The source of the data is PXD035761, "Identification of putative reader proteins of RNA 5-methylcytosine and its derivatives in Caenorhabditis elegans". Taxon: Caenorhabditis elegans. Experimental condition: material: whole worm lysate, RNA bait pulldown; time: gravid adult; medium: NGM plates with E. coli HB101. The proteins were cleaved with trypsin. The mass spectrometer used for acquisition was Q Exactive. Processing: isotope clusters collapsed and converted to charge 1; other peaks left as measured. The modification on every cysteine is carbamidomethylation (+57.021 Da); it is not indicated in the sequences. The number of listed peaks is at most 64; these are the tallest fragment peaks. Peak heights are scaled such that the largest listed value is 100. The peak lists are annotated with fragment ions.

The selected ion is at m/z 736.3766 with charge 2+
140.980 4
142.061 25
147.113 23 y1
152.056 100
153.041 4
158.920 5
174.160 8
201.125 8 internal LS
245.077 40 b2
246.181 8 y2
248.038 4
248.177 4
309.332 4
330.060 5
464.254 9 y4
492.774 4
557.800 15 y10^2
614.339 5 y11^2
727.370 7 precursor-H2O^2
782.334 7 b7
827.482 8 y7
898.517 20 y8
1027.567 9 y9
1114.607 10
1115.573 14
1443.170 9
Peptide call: EDLSEAHIIMSVK (confidence 99%)
Formula: C63H106N16O22S; Calculated monoisotopic mass: 1470.7388 Da; Bonds covered: 9 of 12; Species: Caenorhabditis elegans; Order not fixed by the main ion series: E1-D2, M10-S11